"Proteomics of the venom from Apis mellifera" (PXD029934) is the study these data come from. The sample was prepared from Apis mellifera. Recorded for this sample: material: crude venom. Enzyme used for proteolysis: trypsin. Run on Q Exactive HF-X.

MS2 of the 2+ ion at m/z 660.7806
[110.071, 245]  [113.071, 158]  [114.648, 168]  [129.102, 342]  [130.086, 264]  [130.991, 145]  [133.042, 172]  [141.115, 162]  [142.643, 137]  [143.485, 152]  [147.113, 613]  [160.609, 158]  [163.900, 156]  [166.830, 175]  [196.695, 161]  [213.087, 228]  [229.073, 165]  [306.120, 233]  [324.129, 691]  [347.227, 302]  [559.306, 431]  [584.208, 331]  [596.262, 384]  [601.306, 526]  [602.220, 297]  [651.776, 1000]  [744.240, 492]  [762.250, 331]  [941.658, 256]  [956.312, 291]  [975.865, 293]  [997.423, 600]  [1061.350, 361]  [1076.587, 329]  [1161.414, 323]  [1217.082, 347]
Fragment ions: 147.113 = y1+ +K | 347.227 = y3+ +SI | 559.306 = y5+ +PD | 997.423 = y8+ +DYC(cam) | 596.262 = y9++ +H(cam) | 324.129 = b2+ +EH(cam) | 602.220 = b4+ +DY | 762.250 = b5+ +C(cam) | 1061.350 = b8+ +PDS | 129.102 = y1-H2O+ | 130.086 = y1-NH3+ | 306.120 = b2-H2O+ | 584.208 = b4-H2O+ | 744.240 = b5-H2O+ | 956.312 = b7-H2O+ | 651.776 = p-H2O++ | 213.087 = internal PD | 110.071 = immonium H | 133.042 = immonium C(cam)
Call: EH(cam)DYC(cam)PDSIK, possible; (cam)-EHDYC(cam)PDSIK, unlikely; E(cam)HDYC(cam)PDSIK, unlikely
Observed mass: 1319.547 Da